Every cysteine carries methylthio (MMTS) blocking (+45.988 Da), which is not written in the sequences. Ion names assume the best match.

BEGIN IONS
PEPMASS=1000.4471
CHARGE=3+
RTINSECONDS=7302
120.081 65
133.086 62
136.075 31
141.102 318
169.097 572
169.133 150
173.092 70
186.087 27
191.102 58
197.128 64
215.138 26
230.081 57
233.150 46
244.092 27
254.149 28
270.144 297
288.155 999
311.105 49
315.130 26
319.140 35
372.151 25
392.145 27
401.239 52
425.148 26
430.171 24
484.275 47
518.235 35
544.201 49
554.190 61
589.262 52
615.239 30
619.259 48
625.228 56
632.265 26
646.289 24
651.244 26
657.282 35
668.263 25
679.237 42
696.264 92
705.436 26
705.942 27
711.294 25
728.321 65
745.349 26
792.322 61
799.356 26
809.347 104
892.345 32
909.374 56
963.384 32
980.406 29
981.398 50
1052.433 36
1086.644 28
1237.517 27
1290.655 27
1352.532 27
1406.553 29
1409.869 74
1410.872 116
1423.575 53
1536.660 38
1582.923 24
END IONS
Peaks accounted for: 191.102: y_2 +AT; 288.155: y_3 +P; 484.275: y_5 +PV; 311.105: b_2 +YM[+15.9949]; 425.148: b_3 +N; 554.190: b_4 +E; 625.228: b_5 +A; 696.264: b_6 +A; 809.347: b_7 +L; 981.398: b_9 +GD; 1052.433: b_10 +A; 1237.517: b_12 +NA; 1352.532: b_13 +D; 1423.575: b_14 +A; 1536.660: b_15 +I; 173.092: y_2-H2O; 270.144: y_3-H2O; 632.265: b_6-CH4SO; 679.237: b_6-NH3; 745.349: b_7-CH4SO; 792.322: b_7-NH3; 963.384: b_9-H2O; 1406.553: b_14-NH3; 141.102: internal AP-CO; 169.097: internal AP; 169.133: internal PV-CO; 186.087: internal AN; 197.128: internal PV; 244.092: internal NE; 315.130: internal NEA; 319.140: internal GNF; 372.151: internal DANA; 392.145: internal FED; 120.081: immonium F; 136.075: immonium Y
Candidate: YM[+15.9949]NEAALGDANADAIAQGNFFEDAPVPAT (99%)
Mods: oxidation on M2
Theoretical neutral mass: 2998.3291 Da
Bonds covered: 15 of 28

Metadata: Source species: Marchantia polymorpha. Protease for the digest: trypsin. Peptides were fragmented with HCD and the spectra were recorded on Orbitrap Exploris 480.